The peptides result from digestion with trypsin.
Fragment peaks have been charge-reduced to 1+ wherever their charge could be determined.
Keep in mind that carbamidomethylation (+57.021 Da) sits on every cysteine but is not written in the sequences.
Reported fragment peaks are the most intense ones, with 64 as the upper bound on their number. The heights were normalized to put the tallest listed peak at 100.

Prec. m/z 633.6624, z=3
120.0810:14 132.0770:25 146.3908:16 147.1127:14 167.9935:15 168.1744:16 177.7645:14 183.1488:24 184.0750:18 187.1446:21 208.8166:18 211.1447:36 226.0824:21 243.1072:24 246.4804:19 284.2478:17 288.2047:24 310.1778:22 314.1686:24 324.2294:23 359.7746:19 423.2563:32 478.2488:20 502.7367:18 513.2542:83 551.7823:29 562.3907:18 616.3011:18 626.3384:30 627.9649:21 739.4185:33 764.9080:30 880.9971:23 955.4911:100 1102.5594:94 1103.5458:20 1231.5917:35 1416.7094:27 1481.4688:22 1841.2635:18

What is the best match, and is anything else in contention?
NQQLALEFSELIHNSR (prob. 99%)

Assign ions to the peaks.
955.4911  y8
1102.5594  y9
513.2542  y4
1231.5917  y10
739.4185  y6
764.9080  y13++
626.3384  y5
551.7823  y9++
243.1072  b2
314.1686  internal ALE
226.0824  b2-NH3
478.2488  y8++
616.3011  y10++
120.0810  imm(F)

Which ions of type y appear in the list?
y4, y5, y6, y8, y9, y10 and y13.